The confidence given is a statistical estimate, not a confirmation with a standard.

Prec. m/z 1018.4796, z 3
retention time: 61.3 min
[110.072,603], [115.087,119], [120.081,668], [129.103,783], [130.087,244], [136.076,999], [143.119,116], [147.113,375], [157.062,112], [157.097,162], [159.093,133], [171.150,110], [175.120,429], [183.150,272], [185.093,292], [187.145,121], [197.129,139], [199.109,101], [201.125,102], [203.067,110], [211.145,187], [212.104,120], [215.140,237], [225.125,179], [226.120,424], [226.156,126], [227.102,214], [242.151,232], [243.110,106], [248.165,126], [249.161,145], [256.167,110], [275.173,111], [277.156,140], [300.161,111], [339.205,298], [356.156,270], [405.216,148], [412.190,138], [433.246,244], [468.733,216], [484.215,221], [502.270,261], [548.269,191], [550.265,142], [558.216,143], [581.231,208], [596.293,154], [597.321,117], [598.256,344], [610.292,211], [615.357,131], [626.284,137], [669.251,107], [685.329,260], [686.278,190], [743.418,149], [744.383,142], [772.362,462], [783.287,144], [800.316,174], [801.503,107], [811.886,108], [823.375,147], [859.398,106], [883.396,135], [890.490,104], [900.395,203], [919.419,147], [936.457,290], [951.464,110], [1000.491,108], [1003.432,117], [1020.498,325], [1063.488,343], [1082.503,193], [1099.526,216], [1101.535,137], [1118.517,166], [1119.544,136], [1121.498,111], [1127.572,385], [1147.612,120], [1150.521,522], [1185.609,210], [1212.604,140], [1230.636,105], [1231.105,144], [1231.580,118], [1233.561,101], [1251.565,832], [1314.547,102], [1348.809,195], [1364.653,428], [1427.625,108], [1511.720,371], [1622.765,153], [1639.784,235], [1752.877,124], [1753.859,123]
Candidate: SDPSGNQNPQLYIQFLTSYQSHDGQTK
Chance of being right: 0.99
Chemical formula: C132H197N37O47
Error: +0.2 ppm
Cleavages seen: 17 of 26
Neutral mass: 3052.417 Da
Residues whose order the peaks leave open: S1-D2, P3-N6, P9-Y12, Y19-Q20, G24-Q25
Annotated peaks: 147.11 y1; 248.17 y2; 433.25 y4; 548.27 y5; 685.33 y6; 772.36 y7; 1063.49 y9; 1150.52 y10; 1251.57 y11; 626.28 y11(2+); 1364.65 y12; 1511.72 y13; 1639.78 y14; 1752.88 y15; 1127.57 y19(2+); 203.07 b2; 558.22 b6; 686.28 b7; 800.32 b8; 129.10 y1-H2O; 130.09 y1-NH3; 883.40 y8-NH3; 1233.56 y11-H2O; 1622.77 y14-NH3; 811.89 y14-NH3(2+); 669.25 b7-NH3; 783.29 b8-NH3; 1121.50 b11-NH3; 157.10 int PS-CO; 185.09 int PS; 187.15 int LT-CO; 197.13 int LT-H2O; 212.10 int NP; 215.14 int LT; 226.12 int PQ; 242.15 int QL; 243.11 int NQ; 249.16 int LY-CO; 277.16 int LY; 339.21 int PQL; 356.16 int PSGN; 405.22 int QLY; 484.22 int PSGNQ; 502.27 int PQLY; 615.36 int PQLYI; 110.07 imm H; 120.08 imm F; 136.08 imm Y

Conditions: Proteins were digested with trypsin. Method used for fragmentation: HCD.